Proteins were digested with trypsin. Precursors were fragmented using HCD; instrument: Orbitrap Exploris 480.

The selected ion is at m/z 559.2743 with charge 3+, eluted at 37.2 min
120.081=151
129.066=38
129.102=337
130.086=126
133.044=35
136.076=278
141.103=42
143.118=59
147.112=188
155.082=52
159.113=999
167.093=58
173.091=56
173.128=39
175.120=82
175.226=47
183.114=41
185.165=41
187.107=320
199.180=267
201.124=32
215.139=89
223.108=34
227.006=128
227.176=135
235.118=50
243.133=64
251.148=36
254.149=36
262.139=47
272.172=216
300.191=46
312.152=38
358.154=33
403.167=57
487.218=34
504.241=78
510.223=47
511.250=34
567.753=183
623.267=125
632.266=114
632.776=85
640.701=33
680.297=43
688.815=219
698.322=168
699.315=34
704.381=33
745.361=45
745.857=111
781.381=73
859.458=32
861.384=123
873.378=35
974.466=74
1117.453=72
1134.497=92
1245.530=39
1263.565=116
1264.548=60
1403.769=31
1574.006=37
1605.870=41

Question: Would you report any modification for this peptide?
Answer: Yes, it carries carbamidomethylation on C6 and carbamidomethylation on H9.

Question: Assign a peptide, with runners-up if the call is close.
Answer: SVILEC[Carbamidomethyl]LYH[Carbamidomethyl]QNDK
Estimated confidence: very likely

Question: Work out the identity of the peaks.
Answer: 129.10 -> y1-H2O, 130.09 -> y1-NH3, 133.04 -> imm(C(cam)), 136.08 -> imm(Y), 147.11 -> y1, 159.11 -> a2, 187.11 -> b2, 199.18 -> IL-CO internal, 215.14 -> LE-CO internal, 227.18 -> IL internal, 243.13 -> LE internal, 262.14 -> y2, 300.19 -> b3, 487.22 -> y4-NH3, 504.24 -> y4, 567.75 -> y8^2+, 623.27 -> y9-H2O^2+, 680.30 -> y10-NH3^2+, 688.82 -> y10^2+, 698.32 -> y5, 745.36 -> y11^2+, 861.38 -> y6, 974.47 -> y7, 1134.50 -> y8, 1245.53 -> y9-H2O

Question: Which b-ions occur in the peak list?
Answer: b2 and b3.

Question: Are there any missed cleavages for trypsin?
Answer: Missed cleavages: none.